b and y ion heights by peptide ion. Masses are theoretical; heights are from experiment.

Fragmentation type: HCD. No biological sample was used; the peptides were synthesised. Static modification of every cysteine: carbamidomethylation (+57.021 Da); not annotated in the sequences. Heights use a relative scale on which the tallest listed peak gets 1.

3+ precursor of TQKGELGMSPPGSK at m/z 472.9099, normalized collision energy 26
147.11, Intensität 0.07 [y1]
194.61, Intensität 0.01 [y4++]
230.11, Intensität 0.08 [b2]
243.14, Intensität 0.24 [y5++]
286.66, Intensität 0.15 [y6++]
291.17, Intensität 0.03 [y3]
329.18, Intensität 0.05 [b6++]
352.18, Intensität 0.04 [y7++]
357.69, Intensität 0.05 [b7++]
388.22, Intensität 0.30 [y4]
415.23, Intensität 0.01 [b4]
423.21, Intensität 0.04 [b8++]
466.73, Intensität 0.05 [b9++]
485.27, Intensität 1.00 [y5]
544.27, Intensität 0.15 [b5]
572.30, Intensität 0.87 [y6]
594.31, Intensität 0.15 [y12++]
635.81, Intensität 0.05 [b13++]
657.36, Intensität 0.09 [b6]
658.34, Intensität 0.05 [y13++]
703.34, Intensität 0.19 [y7]
714.38, Intensität 0.31 [b7]
760.37, Intensität 0.24 [y8]
845.42, Intensität 0.11 [b8]
932.45, Intensität 0.05 [b9]

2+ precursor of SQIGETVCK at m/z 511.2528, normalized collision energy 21
147.11, Intensität 0.05 [y1]
216.10, Intensität 0.94 [b2]
307.14, Intensität 0.05 [y2]
329.18, Intensität 0.23 [b3]
386.20, Intensität 0.02 [b4]
403.71, Intensität 0.04 [y7++]
406.21, Intensität 0.02 [y3]
467.74, Intensität 0.02 [y8++]
507.26, Intensität 0.09 [y4]
515.25, Intensität 0.03 [b5]
616.29, Intensität 0.01 [b6]
636.30, Intensität 0.05 [y5]
693.32, Intensität 0.81 [y6]
806.41, Intensität 1.00 [y7]
875.39, Intensität 0.02 [b8]

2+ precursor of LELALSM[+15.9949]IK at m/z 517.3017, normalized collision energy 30
147.11, Intensität 0.03 [y1]
243.13, Intensität 1.00 [b2]
260.20, Intensität 0.02 [y2]
304.18, Intensität 0.01 [y5++]
339.70, Intensität 0.01 [y6++]
356.22, Intensität 0.16 [b3]
396.24, Intensität 0.04 [y7++]
407.23, Intensität 0.05 [y3]
427.26, Intensität 0.07 [b4]
494.26, Intensität 0.27 [y4]
540.34, Intensität 0.01 [b5]
607.35, Intensität 0.39 [y5]
678.39, Intensität 0.52 [y6]
791.47, Intensität 0.78 [y7]
920.51, Intensität 0.13 [y8]

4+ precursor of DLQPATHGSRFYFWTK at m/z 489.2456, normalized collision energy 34
147.11, Intensität 1.00 [y1]
229.12, Intensität 0.78 [b2]
248.16, Intensität 0.36 [y2]
357.18, Intensität 0.06 [b3]
434.24, Intensität 0.09 [y3]
443.56, Intensität 0.13 [y10+++]
477.24, Intensität 0.14 [y11+++]
500.92, Intensität 0.13 [y12+++]
533.27, Intensität 0.55 [y13+++]
567.79, Intensität 0.03 [y8++]
581.31, Intensität 0.04 [y4]
596.30, Intensität 0.22 [y9++]
664.83, Intensität 0.20 [y10++]
715.35, Intensität 0.24 [y11++]
750.87, Intensität 0.28 [y12++]
799.40, Intensität 0.05 [y13++]

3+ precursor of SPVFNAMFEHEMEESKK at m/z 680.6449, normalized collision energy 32
147.11, Intensität 0.76 [y1]
185.09, Intensität 1.00 [b2]
275.21, Intensität 0.20 [y2]
284.16, Intensität 0.57 [b3]
362.24, Intensität 0.25 [y3]
431.23, Intensität 0.12 [b4]
491.28, Intensität 0.15 [y4]
509.24, Intensität 0.26 [y8++]
545.27, Intensität 0.07 [b5]
573.76, Intensität 0.04 [y9++]
616.31, Intensität 0.11 [b6]
620.33, Intensität 0.15 [y5]
647.29, Intensität 0.20 [y10++]
712.81, Intensität 0.30 [y11++]
747.35, Intensität 0.07 [b7]
748.33, Intensität 0.34 [y12++]
751.37, Intensität 0.29 [y6]
805.35, Intensität 0.65 [y13++]
878.89, Intensität 0.96 [y14++]
880.41, Intensität 0.27 [y7]
928.42, Intensität 0.51 [y15++]
1017.47, Intensität 0.30 [y8]
1146.51, Intensität 0.21 [y9]
1293.58, Intensität 0.25 [y10]
1424.62, Intensität 0.08 [y11]
1495.66, Intensität 0.05 [y12]

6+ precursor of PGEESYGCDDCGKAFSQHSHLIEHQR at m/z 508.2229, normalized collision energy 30
155.08, Intensität 0.08 [b2]
175.12, Intensität 0.08 [y1]
284.12, Intensität 0.27 [b3]
303.18, Intensität 0.07 [y2]
341.69, Intensität 0.05 [y5++]
386.20, Intensität 0.07 [y9+++]
398.23, Intensität 0.07 [y6++]
413.17, Intensität 0.22 [b4]
440.24, Intensität 0.16 [y3]
457.90, Intensität 0.04 [y11+++]
466.76, Intensität 0.10 [y7++]
500.20, Intensität 0.72 [b5]
506.92, Intensität 0.05 [y12+++]
530.60, Intensität 0.11 [y13+++]
569.28, Intensität 0.27 [y4]
578.80, Intensität 0.16 [y9++]
592.31, Intensität 0.15 [y15+++]
645.65, Intensität 0.31 [y16+++]
663.26, Intensität 0.06 [b6]
682.36, Intensität 0.20 [y5]
683.99, Intensität 0.19 [y17+++]
686.35, Intensität 0.21 [y11++]
722.34, Intensität 1.00 [y18+++]
759.88, Intensität 0.15 [y12++]
795.40, Intensität 0.20 [y13++]
1019.54, Intensität 0.03 [y8]

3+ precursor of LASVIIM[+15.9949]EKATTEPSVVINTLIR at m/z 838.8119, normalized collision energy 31
175.12, Intensität 0.17 [y1]
185.13, Intensität 0.35 [b2]
272.16, Intensität 0.27 [b3]
288.20, Intensität 0.09 [y2]
371.23, Intensität 0.31 [b4]
401.29, Intensität 0.06 [y3]
484.31, Intensität 0.18 [b5]
502.33, Intensität 0.10 [y4]
556.35, Intensität 0.52 [y10++]
597.40, Intensität 0.04 [b6]
616.38, Intensität 0.43 [y5]
702.38, Intensität 0.05 [b13++]
729.46, Intensität 0.74 [y6]
828.53, Intensität 0.73 [y7]
873.48, Intensität 0.04 [b8]
927.60, Intensität 0.25 [y8]
959.52, Intensität 0.07 [y17++]
1014.63, Intensität 0.27 [y9]
1016.06, Intensität 0.08 [y18++]
1072.60, Intensität 0.15 [y19++]
1072.61, Intensität 0.15 [b10]
1111.68, Intensität 1.00 [y10]
1173.65, Intensität 0.06 [b11]
1240.73, Intensität 0.10 [y11]
1341.77, Intensität 0.07 [y12]
1403.74, Intensität 0.10 [b13]
1442.82, Intensität 0.04 [y13]
1513.86, Intensität 0.07 [y14]

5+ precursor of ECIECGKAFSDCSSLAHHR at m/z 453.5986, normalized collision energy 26
175.12, Intensität 0.22 [y1]
225.12, Intensität 0.08 [y3++]
260.64, Intensität 0.11 [y4++]
290.08, Intensität 0.13 [b2]
312.18, Intensität 0.17 [y2]
317.18, Intensität 0.20 [y5++]
323.16, Intensität 0.13 [y8+++]
360.70, Intensität 0.63 [y6++]
403.16, Intensität 0.13 [b3]
404.21, Intensität 1.00 [y7++]
449.24, Intensität 0.42 [y3]
474.70, Intensität 0.06 [b8++]
484.23, Intensität 0.54 [y8++]
520.27, Intensität 0.35 [y4]
541.74, Intensität 0.10 [y9++]
548.23, Intensität 0.07 [b9++]
633.36, Intensität 0.14 [y5]
720.39, Intensität 0.08 [y6]
877.35, Intensität 0.05 [b7]
948.39, Intensität 0.06 [b8]

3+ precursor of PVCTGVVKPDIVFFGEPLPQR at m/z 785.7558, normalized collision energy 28
175.12, Intensität 0.05 [y1]
197.13, Intensität 0.30 [b2]
200.62, Intensität 0.01 [y3++]
303.18, Intensität 0.01 [y2]
305.69, Intensität 0.11 [y5++]
357.16, Intensität 0.25 [b3]
370.21, Intensität 0.01 [y6++]
400.23, Intensität 0.25 [y3]
458.21, Intensität 0.08 [b4]
472.25, Intensität 0.06 [y8++]
513.31, Intensität 0.03 [y4]
515.23, Intensität 0.07 [b5]
527.27, Intensität 0.09 [b10++]
545.79, Intensität 0.05 [y9++]
583.82, Intensität 0.07 [b11++]
610.37, Intensität 1.00 [y5]
614.30, Intensität 0.24 [b6]
633.35, Intensität 0.16 [b12++]
706.88, Intensität 0.20 [b13++]
713.37, Intensität 0.32 [b7]
739.41, Intensität 0.14 [y6]
757.90, Intensität 0.07 [y13++]
780.42, Intensität 0.11 [b14++]
796.43, Intensität 0.82 [y7]
808.93, Intensität 0.03 [b15++]
821.95, Intensität 0.06 [y14++]
841.46, Intensität 0.07 [b8]
871.49, Intensität 0.04 [y15++]
873.45, Intensität 0.09 [b16++]
921.02, Intensität 0.02 [y16++]
943.50, Intensität 0.46 [y8]
949.53, Intensität 0.09 [y17++]
978.52, Intensität 0.01 [b18++]
1000.05, Intensität 0.12 [y18++]
1053.54, Intensität 0.02 [b10]
1080.07, Intensität 0.33 [y19++]
1090.57, Intensität 0.39 [y9]
1129.60, Intensität 0.05 [y20++]
1166.62, Intensität 0.06 [b11]
1189.64, Intensität 0.08 [y10]
1265.69, Intensität 0.10 [b12]
1302.72, Intensität 0.03 [y11]
1412.76, Intensität 0.05 [b13]
1514.80, Intensität 0.09 [y13]
1642.90, Intensität 0.01 [y14]
1745.89, Intensität 0.01 [b16]

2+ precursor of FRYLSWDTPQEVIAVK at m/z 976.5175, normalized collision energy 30
147.11, Intensität 0.53 [y1]
246.18, Intensität 0.47 [y2]
304.18, Intensität 0.16 [b2]
317.22, Intensität 0.63 [y3]
430.30, Intensität 0.46 [y4]
529.37, Intensität 0.19 [y5]
580.32, Intensität 0.11 [b4]
647.81, Intensität 0.18 [b10++]
667.36, Intensität 0.05 [b5]
712.34, Intensität 0.96 [b11++]
761.87, Intensität 0.81 [b12++]
818.41, Intensität 0.25 [b13++]
853.44, Intensität 0.16 [b6]
853.93, Intensität 0.32 [b14++]
883.52, Intensität 0.22 [y8]
903.46, Intensität 0.08 [b15++]
968.46, Intensität 1.00 [b7]
984.57, Intensität 0.42 [y9]
1069.51, Intensität 0.68 [b8]
1099.60, Intensität 0.09 [y10]
1294.62, Intensität 0.04 [b10]
1372.71, Intensität 0.09 [y12]
1423.66, Intensität 0.29 [b11]
1522.73, Intensität 0.28 [b12]
1635.82, Intensität 0.19 [b13]
1706.85, Intensität 0.19 [b14]
1805.92, Intensität 0.04 [b15]

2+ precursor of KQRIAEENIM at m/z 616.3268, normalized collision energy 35
150.06, Intensität 0.43 [y1]
257.16, Intensität 0.01 [b2]
263.14, Intensität 0.15 [y2]
299.20, Intensität 0.02 [b5++]
363.72, Intensität 0.09 [b6++]
413.26, Intensität 0.10 [b3]
428.24, Intensität 0.24 [b7++]
485.26, Intensität 1.00 [b8++]
488.25, Intensität 0.01 [y8++]
526.35, Intensität 0.05 [b4]
541.80, Intensität 0.14 [b9++]
597.38, Intensität 0.10 [b5]
726.43, Intensität 0.16 [b6]
855.47, Intensität 0.26 [b7]
969.51, Intensität 0.87 [b8]
975.49, Intensität 0.04 [y8]
1082.60, Intensität 0.03 [b9]
1103.55, Intensität 0.04 [y9]